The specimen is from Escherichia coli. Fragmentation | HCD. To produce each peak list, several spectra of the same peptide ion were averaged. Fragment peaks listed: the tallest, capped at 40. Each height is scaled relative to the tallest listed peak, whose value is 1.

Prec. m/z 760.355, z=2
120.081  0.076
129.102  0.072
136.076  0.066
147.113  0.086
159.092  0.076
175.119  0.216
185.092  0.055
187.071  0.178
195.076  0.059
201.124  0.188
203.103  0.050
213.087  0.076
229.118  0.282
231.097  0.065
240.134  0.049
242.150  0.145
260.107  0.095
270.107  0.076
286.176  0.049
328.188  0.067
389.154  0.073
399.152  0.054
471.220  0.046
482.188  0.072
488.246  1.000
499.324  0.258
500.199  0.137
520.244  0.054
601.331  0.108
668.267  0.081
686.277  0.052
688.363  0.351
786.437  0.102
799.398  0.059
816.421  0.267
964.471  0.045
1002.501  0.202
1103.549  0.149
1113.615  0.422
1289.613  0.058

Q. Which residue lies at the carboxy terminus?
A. R, that is, arginine.

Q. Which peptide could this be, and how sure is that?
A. ETGETWQSIPTDR
Confidence: 0.99

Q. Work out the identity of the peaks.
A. 488.246 [y4]; 688.363 [y6]; 816.421 [y7]; 175.119 [y1]; 1002.501 [y8]; 201.124 [int. SI]; 187.071 [int. GE]; 1103.549 [y9]; 500.199 [b5-18]; 601.331 [y5]; 270.107 [b3-18]; 213.087 [b2-18]; 159.092 [Imm-W]; 231.097 [b2]; 799.398 [y7-17]; 1289.613 [y11]; 399.152 [b4-18]; 686.277 [b6-18]; 203.103 [a2]; 471.220 [y4-17]